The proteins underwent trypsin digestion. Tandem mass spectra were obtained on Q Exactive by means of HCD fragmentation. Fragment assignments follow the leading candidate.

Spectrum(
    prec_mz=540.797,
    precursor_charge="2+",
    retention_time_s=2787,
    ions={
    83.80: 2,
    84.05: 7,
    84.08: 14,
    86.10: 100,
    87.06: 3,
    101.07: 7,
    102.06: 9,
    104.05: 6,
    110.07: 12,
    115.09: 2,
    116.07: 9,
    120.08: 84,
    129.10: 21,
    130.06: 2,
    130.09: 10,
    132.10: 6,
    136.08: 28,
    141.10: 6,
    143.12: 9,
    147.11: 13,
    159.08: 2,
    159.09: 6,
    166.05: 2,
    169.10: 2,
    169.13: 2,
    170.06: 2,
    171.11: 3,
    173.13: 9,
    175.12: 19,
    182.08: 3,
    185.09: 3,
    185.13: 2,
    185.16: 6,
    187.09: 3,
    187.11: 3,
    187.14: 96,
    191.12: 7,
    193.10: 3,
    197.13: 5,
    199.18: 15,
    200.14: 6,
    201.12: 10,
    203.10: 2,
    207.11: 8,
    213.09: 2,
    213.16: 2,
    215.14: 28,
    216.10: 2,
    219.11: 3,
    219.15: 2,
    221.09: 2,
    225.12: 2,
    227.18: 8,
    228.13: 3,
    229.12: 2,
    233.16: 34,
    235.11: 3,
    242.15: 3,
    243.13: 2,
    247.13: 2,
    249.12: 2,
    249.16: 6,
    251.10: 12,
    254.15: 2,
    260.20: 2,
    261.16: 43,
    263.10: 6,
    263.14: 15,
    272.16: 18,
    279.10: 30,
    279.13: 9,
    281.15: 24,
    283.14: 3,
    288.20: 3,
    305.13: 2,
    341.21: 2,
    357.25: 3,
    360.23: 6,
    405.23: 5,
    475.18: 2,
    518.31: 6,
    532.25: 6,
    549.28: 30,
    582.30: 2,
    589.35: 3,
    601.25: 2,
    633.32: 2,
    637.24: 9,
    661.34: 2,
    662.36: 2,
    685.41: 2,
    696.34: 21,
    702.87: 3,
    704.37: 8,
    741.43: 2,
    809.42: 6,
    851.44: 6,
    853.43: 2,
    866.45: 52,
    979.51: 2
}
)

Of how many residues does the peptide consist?
9 residues in total.

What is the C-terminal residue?
Arginine, R.

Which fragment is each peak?
175.12 y1+ +R, 549.28 y4+ +PNY, 696.34 y5+ +F, 866.45 y7+ +GL, 215.14 b2+ +TL, 272.16 b3+ +G, 532.25 y4-NH3+, 197.13 b2-H2O+, 254.15 b3-H2O+, 187.14 a2+, 143.12 internal-LG-CO, 171.11 internal-LG, 233.16 internal-LF-CO, 261.16 internal-LF, 86.10 imm. L/I, 87.06 imm. N, 120.08 imm. F, 136.08 imm. Y

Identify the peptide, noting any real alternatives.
{"TLGLFPNYR": "99%"}

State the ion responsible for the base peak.
The peak at m/z 86.10 is imm. L/I: the immonium ion of leucine or isoleucine.

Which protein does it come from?
Ubiquitin-like protein 7 (PSYICH_LOCUS274, A0A9P0G7T8), residues 102 to 110.

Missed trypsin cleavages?
Missed sites: 0.

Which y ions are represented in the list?
y1, y4, y5 and y7.